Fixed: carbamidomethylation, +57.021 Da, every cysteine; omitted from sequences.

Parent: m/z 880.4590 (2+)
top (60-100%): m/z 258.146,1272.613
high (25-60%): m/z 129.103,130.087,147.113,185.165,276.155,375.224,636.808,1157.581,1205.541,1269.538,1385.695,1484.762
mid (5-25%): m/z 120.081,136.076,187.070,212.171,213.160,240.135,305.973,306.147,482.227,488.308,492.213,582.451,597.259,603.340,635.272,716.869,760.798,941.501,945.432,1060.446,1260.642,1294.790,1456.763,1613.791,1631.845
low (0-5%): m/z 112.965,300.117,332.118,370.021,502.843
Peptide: IVDTAGIRDTDDIVEK
Posterior probability: 99%
PTMs: none | Molecular formula: C74H126N20O29 | Mass error: +2.0 ppm | Bonds covered: 9 of 15 | Source protein: tRNA modification GTPase MnmE (mnmE, Q181S7) | Residues: 273-288 | Species: Clostridioides difficile | Neutral mass: 1758.903 Da | Order taken from the database: I1-V2, T4-A5, G6-D9, T10-D11
Matched peaks: 1272.613 = b12 | 258.146 = y2-H2O | 276.155 = y2 | 129.103 = y1-H2O | 147.113 = y1 | 1385.695 = b13 | 1484.762 = b14 | 375.224 = y3 | 636.808 = b12^2 | 1157.581 = b11 | 185.165 = a2 | 130.087 = y1-NH3 | 1613.791 = b15 | 1456.763 = a14 | 716.869 = y13^2 | 488.308 = y4 | 603.340 = y5 | 213.160 = b2 | 941.501 = b9 | 1260.642 = y11

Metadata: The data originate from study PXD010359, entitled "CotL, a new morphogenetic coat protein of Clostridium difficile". The material is from Clostridioides difficile 630. Recorded for this sample: strain: 630; material: spores; extract: total spore proteins, urea 8 M. Protease for the digest: trypsin. Data were collected with HCD fragmentation on Q Exactive HF.